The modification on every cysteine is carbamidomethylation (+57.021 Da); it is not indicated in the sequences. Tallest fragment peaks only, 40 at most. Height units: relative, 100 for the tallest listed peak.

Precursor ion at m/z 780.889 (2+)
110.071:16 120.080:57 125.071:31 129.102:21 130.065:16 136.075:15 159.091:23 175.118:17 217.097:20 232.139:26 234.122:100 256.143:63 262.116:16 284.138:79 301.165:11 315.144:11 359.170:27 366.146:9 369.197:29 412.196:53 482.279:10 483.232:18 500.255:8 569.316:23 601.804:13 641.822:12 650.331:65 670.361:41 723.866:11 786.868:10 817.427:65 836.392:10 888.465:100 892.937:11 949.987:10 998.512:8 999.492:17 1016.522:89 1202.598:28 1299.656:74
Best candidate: NFPWQAFTSIHGR
Conf.: secure
Could also be: none in contention
Formula: C73H101N21O18; Matched intensity: 87%; Bond coverage: 12 of 12; Observed mass: 1559.763 Da
Fragment matches:
* 110.071 = immonium H
* 120.080 = immonium F
* 159.091 = immonium W
* 175.118 = y1
* 232.139 = y2
* 234.122 = a2
* 256.143 = int PW-CO
* 262.116 = b2
* 284.138 = int PW
* 315.144 = int WQ
* 359.170 = b3
* 369.197 = y3
* 412.196 = int PWQ
* 482.279 = y4
* 483.232 = int PWQA
* 500.255 = y9-NH3 2+
* 569.316 = y5
* 601.804 = y10 2+
* 641.822 = y11-NH3 2+
* 650.331 = y11 2+
* 670.361 = y6
* 723.866 = y12 2+
* 817.427 = y7
* 888.465 = y8
* 998.512 = y9-H2O
* 999.492 = y9-NH3
* 1016.522 = y9
* 1202.598 = y10
* 1299.656 = y11

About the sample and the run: The sample analysed here came from Homo sapiens. Acquired with HCD fragmentation.